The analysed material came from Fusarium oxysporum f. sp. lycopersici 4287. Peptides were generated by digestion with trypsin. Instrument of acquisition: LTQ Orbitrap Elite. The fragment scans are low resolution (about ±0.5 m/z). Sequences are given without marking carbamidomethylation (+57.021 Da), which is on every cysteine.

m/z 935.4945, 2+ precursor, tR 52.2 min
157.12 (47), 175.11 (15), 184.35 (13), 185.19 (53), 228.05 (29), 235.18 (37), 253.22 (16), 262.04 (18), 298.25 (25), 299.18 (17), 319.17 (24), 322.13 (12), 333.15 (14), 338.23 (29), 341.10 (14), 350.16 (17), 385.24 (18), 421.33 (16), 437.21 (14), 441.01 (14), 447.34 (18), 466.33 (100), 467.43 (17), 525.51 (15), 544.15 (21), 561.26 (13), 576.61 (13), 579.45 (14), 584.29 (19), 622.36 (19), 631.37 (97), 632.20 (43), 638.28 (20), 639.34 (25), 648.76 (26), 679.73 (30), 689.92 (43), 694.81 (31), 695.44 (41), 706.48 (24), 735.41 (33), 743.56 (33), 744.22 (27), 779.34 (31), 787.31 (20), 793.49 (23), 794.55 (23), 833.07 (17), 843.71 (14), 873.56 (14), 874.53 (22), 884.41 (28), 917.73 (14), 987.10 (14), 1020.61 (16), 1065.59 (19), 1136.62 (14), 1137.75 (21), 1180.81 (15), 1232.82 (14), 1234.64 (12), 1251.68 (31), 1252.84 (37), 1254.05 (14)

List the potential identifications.
AIISPHDANSLIGDYRK
P(correct): 99%

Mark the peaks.
466.33 (y3); 638.28 (y5); 1065.59 (y9); 1136.62 (y10); 1251.68 (y11); 694.81 (y12++); 743.56 (y13++); 843.71 (y15++); 185.19 (b2); 298.25 (b3); 385.24 (b4); 1232.82 (b12); 1234.64 (y11-NH3); 157.12 (a2); 706.48 (a7); 787.31 (b8-H2O or y14++); 467.43 (y3 M+1)

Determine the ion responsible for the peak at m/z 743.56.
m/z 743.56, ion y13++, the last 13 residues (PHDANSLIGDYRK), charge 2+.

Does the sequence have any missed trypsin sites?
1 left uncut: after R16.

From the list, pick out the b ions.
b2, b3, b4 and b12.

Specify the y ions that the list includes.
y3, y5, y9, y10, y11, y12, y13 and y15.